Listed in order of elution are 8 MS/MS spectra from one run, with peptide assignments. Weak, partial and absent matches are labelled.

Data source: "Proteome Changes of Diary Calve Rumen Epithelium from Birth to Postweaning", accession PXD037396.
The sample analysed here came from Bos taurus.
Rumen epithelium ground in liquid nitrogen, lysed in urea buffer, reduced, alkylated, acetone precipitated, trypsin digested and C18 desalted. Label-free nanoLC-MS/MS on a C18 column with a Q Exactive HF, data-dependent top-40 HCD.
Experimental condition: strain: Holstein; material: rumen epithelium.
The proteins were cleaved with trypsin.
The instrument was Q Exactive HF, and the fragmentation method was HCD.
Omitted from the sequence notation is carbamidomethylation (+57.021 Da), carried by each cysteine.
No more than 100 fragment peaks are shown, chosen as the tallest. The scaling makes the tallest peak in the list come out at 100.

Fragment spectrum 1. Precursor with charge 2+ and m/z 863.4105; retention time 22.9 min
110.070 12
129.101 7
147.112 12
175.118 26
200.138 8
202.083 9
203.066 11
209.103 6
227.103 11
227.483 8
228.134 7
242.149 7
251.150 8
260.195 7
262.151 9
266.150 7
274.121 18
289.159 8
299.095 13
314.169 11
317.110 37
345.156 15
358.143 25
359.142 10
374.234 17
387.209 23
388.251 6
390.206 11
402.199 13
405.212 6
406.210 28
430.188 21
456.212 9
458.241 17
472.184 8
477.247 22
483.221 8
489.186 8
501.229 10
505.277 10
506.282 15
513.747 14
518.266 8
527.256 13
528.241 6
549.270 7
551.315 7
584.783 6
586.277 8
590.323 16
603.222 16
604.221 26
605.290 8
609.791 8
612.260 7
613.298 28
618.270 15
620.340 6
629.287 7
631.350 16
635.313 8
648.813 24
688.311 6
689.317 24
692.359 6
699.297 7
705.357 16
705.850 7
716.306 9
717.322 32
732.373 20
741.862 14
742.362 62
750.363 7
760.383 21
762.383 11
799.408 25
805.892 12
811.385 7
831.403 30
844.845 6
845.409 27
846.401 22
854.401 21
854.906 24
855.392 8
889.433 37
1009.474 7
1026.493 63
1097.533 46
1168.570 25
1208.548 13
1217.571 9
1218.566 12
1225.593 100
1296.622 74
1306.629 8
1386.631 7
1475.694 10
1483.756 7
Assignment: N[Deamidated]SNLAGAAHEELQQSR, 0.98
Share of listed intensity explained: 49%; Protein's organism: Bos taurus; Stretches of unproven order: none
Ions assigned:
imm H: 110.070
y1: 175.118
internal NL-28: 200.138
internal SN: 202.083
b2: 203.066
internal AH: 209.103
internal NL: 228.134
internal LQ: 242.149
y2: 262.151
b3-18: 299.095
b3: 317.110
y3: 390.206
a4: 402.199
b4: 430.188
b5-18: 483.221
b5: 501.229
y8^2+: 513.747
y4: 518.266
y9^2+: 549.270
y10^2+: 584.783
b7-17: 612.260
y11^2+: 613.298
b7: 629.287
y5: 631.350
y12^2+: 648.813
y13^2+: 705.357
y6: 760.383
y14^2+: 762.383
y15^2+: 805.892
parent-18^2+: 854.401
parent-17^2+: 854.906
y7: 889.433
y8-17: 1009.474
y8: 1026.493
y9: 1097.533
y10: 1168.570
b12: 1208.548
y11: 1225.593
y12: 1296.622

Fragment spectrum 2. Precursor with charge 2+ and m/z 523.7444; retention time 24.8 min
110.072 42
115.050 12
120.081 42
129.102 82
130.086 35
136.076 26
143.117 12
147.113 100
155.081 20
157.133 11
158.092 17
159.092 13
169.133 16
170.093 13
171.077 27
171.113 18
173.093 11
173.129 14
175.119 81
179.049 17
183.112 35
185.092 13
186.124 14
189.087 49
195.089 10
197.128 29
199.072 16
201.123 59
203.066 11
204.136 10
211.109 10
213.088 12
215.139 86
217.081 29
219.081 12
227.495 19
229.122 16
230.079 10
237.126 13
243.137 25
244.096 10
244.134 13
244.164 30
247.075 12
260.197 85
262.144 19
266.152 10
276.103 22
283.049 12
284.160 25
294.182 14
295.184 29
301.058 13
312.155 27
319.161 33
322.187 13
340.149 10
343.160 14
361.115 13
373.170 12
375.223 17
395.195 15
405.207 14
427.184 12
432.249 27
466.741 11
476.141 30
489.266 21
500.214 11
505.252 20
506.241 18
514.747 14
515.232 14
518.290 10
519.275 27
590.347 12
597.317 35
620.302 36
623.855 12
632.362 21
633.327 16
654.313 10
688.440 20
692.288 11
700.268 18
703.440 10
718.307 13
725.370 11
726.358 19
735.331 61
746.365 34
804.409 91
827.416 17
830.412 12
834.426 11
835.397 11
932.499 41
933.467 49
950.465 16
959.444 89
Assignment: SE[Dehydrated]IDMNDIK, 0.20; alternatively S[Dehydrated]EIDMNDIK, 0.20; alternatively SEID[Dehydrated]MNDIK, 0.10; alternatively something unlisted, 0.50
The fragments leave the site open.
Ions assigned for the leading candidate:
y1-18: 129.102
y1-17: 130.086
y1: 147.113
a2: 171.077
b2: 199.072
y2: 260.197
a3: 284.160
b3: 312.155
internal E[Dehydrated]ID: 340.149
internal NDI: 343.160
internal DMN: 361.115
y3: 375.223
b4: 427.184
internal DMND: 476.141
y4: 489.266
parent-18^2+: 514.747
parent-17^2+: 515.232
y5: 620.302
y6-17: 718.307
y6: 735.331
y7-18: 830.412
y8: 959.444

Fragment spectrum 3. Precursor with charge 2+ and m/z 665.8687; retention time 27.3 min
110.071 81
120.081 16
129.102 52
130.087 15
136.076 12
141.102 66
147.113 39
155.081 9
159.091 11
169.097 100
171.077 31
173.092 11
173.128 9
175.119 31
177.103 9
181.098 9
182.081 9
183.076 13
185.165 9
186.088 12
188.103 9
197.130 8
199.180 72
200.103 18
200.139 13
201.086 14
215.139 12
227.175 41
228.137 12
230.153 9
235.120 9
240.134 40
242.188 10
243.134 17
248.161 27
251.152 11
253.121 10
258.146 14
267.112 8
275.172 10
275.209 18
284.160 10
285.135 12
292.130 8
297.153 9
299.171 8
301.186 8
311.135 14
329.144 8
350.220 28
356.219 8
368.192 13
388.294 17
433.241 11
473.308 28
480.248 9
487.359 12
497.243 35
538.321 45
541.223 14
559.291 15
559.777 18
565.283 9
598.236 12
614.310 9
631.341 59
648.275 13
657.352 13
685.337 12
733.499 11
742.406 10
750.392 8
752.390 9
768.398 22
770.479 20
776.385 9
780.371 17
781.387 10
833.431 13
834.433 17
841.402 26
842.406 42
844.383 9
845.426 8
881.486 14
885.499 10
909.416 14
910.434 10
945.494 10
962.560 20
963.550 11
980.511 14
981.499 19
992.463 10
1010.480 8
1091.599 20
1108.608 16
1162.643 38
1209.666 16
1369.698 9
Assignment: [Delta:H(2)C(2)]-AAAENDFVVLKK, 0.85; alternatively something unlisted, 0.15
Share of listed intensity explained: 27%; Protein's organism: Bos taurus; Stretches of unproven order: A1-A2, N5-D6, F7-V8
Ions assigned:
imm F: 120.081
y1-18: 129.102
y1-17: 130.087
a2: 141.102
y1: 147.113
b2: 169.097
b3: 240.134
y2: 275.209
y3: 388.294
y4: 487.359
b6: 598.236
parent-17^2+: 657.352
y6: 733.499
b8: 844.383
y8: 962.560
y9: 1091.599
y10: 1162.643

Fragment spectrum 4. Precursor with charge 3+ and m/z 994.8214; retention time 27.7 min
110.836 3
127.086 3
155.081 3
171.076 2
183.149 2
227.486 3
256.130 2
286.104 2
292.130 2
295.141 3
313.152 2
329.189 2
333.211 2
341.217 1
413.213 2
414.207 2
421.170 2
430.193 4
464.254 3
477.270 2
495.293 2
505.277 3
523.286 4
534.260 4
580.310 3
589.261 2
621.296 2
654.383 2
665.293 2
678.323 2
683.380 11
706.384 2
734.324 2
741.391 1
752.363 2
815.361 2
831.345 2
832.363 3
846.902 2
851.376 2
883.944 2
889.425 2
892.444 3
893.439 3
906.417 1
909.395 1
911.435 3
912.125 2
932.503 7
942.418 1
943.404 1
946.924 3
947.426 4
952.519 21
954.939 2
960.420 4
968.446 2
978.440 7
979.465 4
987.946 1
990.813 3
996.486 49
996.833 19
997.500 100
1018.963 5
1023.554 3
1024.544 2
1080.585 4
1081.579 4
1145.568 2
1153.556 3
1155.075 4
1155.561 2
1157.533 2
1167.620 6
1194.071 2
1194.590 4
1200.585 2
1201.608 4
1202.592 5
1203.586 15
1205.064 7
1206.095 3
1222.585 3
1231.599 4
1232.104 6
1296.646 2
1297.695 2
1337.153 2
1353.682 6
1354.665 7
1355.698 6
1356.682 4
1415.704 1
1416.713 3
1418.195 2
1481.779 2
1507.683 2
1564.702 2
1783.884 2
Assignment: GPTGPIGPP[Oxidation]GP[Oxidation]AGQP[Oxidation]GDKGESGAP[Oxidation]GVP[Oxidation]GIAGPR, 0.50; alternatively GPTGPIGP[Oxidation]P[Oxidation]GPAGQP[Oxidation]GDKGESGAP[Oxidation]GVP[Oxidation]GIAGPR, 0.20; alternatively something unlisted, 0.30
The fragments leave the site open.
Ions assigned for the leading candidate:
a2: 127.086
b2: 155.081
b3: 256.130
b4-18: 295.141
b4: 313.152
y3: 329.189
a6: 495.293
b6-18: 505.277
b6: 523.286
b7: 580.310
y7: 683.380
y16^2+: 741.391
y19^2+: 883.944
y10: 952.519
y11: 1023.554
y12: 1080.585
y12 iso1: 1081.579
y25^2+: 1153.556
y13: 1167.620
y14: 1296.646
y15: 1353.682
y16: 1481.779

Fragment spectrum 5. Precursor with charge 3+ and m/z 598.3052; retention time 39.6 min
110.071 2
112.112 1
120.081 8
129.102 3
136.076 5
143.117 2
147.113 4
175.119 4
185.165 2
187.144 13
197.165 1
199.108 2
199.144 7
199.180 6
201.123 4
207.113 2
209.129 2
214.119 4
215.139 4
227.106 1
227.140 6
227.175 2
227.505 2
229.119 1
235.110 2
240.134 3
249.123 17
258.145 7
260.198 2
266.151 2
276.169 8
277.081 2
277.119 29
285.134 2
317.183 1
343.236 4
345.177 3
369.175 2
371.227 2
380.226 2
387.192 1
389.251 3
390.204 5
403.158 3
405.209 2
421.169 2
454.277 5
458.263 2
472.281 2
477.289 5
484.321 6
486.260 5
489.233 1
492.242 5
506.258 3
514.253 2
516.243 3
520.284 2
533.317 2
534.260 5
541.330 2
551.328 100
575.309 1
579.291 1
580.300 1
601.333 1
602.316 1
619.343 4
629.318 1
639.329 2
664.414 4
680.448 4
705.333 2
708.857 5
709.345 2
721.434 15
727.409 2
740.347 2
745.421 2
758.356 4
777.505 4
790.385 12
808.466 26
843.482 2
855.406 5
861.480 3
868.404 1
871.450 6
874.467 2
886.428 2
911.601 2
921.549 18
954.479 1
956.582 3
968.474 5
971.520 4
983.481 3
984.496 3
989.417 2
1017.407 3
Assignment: TKN[Deamidated]ISSNEALSLEETR, 0.45; alternatively something unlisted, 0.55
Ions assigned:
y1: 175.119
y2: 276.169
a3: 317.183
b3: 345.177
y3-18: 387.192
y3: 405.209
b4: 458.263
y4-18: 516.243
y4: 534.260
y5-18: 629.318

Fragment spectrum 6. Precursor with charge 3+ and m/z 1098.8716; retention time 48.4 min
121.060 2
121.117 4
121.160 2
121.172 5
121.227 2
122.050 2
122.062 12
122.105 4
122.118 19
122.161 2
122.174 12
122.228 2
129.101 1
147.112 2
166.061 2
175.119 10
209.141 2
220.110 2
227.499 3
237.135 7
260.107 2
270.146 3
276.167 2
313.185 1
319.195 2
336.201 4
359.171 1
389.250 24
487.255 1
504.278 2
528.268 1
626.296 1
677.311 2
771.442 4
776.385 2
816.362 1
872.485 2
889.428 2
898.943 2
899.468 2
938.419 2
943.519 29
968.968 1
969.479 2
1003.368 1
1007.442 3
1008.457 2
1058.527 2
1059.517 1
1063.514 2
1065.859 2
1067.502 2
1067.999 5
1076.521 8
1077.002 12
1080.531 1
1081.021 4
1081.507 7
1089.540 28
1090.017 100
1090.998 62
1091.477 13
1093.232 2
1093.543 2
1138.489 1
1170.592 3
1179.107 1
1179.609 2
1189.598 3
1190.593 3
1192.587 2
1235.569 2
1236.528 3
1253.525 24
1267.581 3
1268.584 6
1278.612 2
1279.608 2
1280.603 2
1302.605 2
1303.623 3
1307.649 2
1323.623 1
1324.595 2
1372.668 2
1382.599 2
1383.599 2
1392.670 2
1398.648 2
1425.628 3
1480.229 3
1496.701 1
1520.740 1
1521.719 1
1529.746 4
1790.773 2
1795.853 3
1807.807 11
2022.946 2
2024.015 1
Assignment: VHVSEEGAEPEAMLEVLGPKPALPAGTEDTAK and a sodium ion in place of a proton (+21.982 Da), position not fixed by the fragments, 0.40; alternatively something unlisted, 0.60
Ions assigned:
y1-18: 129.101
y1: 147.112
a2: 209.141
b2: 237.135
y3: 319.195
b3: 336.201
y11-18^2+: 528.268
y9: 889.428
y18-18^2+: 899.468
b9: 938.419
y31^3+: 1065.859
y12: 1170.592
y23^2+: 1179.107
y23^2+ iso1: 1179.609
b12: 1235.569
y26^2+: 1307.649
y29^2+: 1480.229
y30-18^2+: 1520.740
y30^2+: 1529.746

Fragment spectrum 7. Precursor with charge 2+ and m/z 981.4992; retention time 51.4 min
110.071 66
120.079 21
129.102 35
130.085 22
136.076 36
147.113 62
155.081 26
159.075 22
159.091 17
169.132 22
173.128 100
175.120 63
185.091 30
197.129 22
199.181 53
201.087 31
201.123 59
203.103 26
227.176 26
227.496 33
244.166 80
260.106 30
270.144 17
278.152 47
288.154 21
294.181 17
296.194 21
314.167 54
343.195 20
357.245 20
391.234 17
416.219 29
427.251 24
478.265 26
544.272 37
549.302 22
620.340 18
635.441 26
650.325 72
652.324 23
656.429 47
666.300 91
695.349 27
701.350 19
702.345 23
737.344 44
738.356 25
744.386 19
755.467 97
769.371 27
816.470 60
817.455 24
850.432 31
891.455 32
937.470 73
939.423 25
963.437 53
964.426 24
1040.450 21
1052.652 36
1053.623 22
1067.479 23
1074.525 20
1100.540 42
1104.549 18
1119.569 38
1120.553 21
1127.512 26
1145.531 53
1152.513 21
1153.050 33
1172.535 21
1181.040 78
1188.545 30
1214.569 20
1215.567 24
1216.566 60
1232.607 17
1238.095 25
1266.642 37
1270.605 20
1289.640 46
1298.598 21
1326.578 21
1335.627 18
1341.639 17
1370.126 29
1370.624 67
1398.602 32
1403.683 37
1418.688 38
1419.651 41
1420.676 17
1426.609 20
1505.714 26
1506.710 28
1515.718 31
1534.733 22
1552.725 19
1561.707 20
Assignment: EAILMHFSTDPVAASIMK picked at isotope +1, 0.99
Share of listed intensity explained: 24%; Protein's organism: Bos taurus; Stretches of unproven order: E1-A2, S8-D10, P11-V12
Ions assigned:
imm H: 110.071
imm F: 120.079
y1-18: 129.102
y1-17: 130.085
y1: 147.113
b2: 201.087
y2: 278.152
b3: 314.167
internal AASI: 343.195
y3: 391.234
b4: 427.251
y4: 478.265
y5: 549.302
y6: 620.340
b6: 695.349
y13^2+: 702.345
y8: 816.470
y11: 1119.569
b10-18: 1127.512
b10: 1145.531
y12: 1266.642
b12: 1341.639
y13: 1403.683
y14: 1534.733
b15-18: 1552.725

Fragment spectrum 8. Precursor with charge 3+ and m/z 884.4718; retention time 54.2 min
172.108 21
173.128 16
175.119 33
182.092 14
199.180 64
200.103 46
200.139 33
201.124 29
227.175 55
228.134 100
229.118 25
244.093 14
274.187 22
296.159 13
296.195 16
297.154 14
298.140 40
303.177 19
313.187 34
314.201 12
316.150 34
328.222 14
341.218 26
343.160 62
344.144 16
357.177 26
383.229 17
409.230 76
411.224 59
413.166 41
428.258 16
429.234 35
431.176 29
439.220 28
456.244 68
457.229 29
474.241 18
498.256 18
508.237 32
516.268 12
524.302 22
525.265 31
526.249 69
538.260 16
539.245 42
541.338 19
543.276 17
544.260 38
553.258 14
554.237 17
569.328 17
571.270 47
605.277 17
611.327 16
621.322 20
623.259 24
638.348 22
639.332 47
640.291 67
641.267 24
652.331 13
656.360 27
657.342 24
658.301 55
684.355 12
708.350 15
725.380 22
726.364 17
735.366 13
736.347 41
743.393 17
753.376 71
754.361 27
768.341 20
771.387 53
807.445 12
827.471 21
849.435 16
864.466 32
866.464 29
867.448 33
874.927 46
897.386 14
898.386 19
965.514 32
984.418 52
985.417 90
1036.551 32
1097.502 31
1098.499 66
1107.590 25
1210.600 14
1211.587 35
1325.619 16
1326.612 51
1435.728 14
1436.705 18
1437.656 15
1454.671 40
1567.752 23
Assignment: LITP[Oxidation]ESTVMLLEAQAATGGIIDPHR picked at isotope +2, 0.70; alternatively LITPESTVM[Oxidation]LLEAQAATGGIIDPHR picked at isotope +2, 0.20
The fragments leave the site open.
Protein's organism: Bos taurus
Ions assigned for the leading candidate:
y1: 175.119
a2: 199.180
b2: 227.175
b3: 328.222
y3: 409.230
b6-18: 639.332
b6: 657.342
y7: 807.445
y8: 864.466
y9: 965.514
y10: 1036.551
y11: 1107.590
y14: 1435.728